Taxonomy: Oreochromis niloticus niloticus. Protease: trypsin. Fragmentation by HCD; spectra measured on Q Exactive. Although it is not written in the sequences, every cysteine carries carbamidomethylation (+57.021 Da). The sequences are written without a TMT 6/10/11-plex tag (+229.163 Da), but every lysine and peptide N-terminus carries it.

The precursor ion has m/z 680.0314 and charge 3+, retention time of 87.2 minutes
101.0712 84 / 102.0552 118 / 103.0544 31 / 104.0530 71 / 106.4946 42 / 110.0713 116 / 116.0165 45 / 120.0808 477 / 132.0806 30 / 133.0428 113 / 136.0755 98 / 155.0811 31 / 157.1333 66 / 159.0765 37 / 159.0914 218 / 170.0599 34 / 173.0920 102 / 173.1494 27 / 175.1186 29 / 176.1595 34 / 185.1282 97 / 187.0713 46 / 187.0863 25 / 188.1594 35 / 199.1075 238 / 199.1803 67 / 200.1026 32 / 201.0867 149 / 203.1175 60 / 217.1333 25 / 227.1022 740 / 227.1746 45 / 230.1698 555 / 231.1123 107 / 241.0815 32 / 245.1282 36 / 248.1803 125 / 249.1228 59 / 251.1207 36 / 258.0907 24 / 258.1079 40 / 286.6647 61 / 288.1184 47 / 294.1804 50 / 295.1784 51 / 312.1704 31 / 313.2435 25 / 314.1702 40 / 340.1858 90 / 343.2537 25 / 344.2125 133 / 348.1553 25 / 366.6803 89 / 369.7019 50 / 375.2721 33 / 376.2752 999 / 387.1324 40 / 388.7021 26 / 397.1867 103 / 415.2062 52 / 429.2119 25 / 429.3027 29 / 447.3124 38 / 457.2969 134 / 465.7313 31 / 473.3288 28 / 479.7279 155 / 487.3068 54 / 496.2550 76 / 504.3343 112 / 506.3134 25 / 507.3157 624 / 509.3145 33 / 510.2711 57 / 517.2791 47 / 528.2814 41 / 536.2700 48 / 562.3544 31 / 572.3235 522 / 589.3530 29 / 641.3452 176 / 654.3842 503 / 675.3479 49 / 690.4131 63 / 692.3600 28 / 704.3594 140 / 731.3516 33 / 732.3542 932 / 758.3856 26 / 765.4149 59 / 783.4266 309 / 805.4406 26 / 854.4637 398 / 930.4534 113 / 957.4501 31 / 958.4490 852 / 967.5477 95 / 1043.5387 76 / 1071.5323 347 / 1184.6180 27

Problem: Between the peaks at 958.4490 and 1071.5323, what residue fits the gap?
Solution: A difference of 113.0833 is observed; it matches leucine or isoleucine (L/I), residue mass 113.0841.

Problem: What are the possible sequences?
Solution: NLDCPELIAEFMK
P(correct): 99%

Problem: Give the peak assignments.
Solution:
y1+ 376.28
b4+ 732.35
b6+ 958.45
int. PE 227.10
y2+ 507.32
whole tag 230.17
b3+ 572.32
y3+ 654.38
F immonium 120.08
y5+ 854.46
b7+ 1071.53
y4+ 783.43
int. PE-CO 199.11
int. AE 201.09
a4+ 704.36
b2+ 457.30
b1+ 344.21
E immonium 102.06
C(cam) immonium 133.04
a6+ 930.45
int. AE-CO 173.09
int. IA 185.13
y6+ 967.55
int. PEL 340.19
a7+ 1043.54
M immonium 104.05
int. LI-CO 199.18
int. IA-CO 157.13
y4-H2O+ 765.41
int. LI 227.17
int. CPE 387.13
int. IAE 314.17
a2+ 429.30
b8+ 1184.62
int. AEF 348.16
int. CP 258.09

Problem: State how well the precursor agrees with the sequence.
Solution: The m/z should be 680.0300 in theory, so the error is +2.1 ppm.

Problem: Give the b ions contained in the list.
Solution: b1, b2, b3, b4, b6, b7 and b8.

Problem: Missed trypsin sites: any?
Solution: None were missed.